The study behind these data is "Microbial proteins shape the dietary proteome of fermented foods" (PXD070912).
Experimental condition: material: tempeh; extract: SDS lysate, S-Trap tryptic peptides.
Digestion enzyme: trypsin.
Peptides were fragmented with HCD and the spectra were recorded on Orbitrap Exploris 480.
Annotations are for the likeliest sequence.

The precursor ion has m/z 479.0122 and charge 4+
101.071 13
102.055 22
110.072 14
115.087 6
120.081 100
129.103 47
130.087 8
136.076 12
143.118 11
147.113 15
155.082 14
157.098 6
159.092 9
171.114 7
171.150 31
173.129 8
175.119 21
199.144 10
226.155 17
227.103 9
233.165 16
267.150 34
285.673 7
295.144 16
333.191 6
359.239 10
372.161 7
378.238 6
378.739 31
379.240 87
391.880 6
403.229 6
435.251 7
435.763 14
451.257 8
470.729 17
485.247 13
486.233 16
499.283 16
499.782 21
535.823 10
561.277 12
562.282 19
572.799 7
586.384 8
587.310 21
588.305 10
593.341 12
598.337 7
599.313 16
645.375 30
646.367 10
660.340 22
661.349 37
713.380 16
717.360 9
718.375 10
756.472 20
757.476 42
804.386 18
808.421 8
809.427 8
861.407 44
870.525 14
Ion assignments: 175.119: y_1 +R | 645.375: y_5 | 870.525: y_7 +PK | 435.763: y_7++ | 535.823: y_9++ +SL | 593.341: y_10++ +N(+0.98) | 486.233: b_4 | 599.313: b_5 +L | 120.081: b_2-NH3++ | 102.055: E immonium | 136.076: Y immonium
Candidate: VRN(+0.98)DLEN(+0.98)SLPKPYLPR
How sure: very low
Other contenders: VRNDLEN(+0.98)SLPKPYLPR as its M+1 isotope (very low); VRN(+0.98)DLENSLPKPYLPR as its M+1 isotope (very low)